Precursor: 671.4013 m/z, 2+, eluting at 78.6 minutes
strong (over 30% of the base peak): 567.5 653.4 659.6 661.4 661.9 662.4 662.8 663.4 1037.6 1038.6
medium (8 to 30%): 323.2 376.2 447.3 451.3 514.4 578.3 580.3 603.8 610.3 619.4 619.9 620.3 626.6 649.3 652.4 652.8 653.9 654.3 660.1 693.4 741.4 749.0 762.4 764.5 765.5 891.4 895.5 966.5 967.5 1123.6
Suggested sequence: [+304.2054]-AAMALEK[+304.2054] (0.99)
PTMs: an iTRAQ 8-plex tag on the N-terminus and an iTRAQ 8-plex tag on K7 | Formula: C45[13C]14H104N14[15N]2O16S | Explained intensity: 31% | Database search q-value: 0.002 | Protein: Ferritin light chain (FTL, P02792) | Location: 99-105 | Observed mass: 1340.788 Da | Order not shown by the fragments: none
Interpreted peaks: y1 (451.3), y2 (580.3), y3 (693.4), y4 (764.5), y5 (895.5), y6 (966.5), b1 (376.2), b2 (447.3), b3 (578.3), b4 (649.3), b5 (762.4), b6 (891.4), p-H2O^2 (662.8), y6 13C (967.5)

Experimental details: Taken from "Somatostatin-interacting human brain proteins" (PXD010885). In terms of species, the sample is from Homo sapiens. The proteins had been digested by trypsin. Spectra were acquired by CID fragmentation; the instrument was Orbitrap Fusion ETD. Low-resolution MS/MS; allow 0.5 m/z on fragment masses.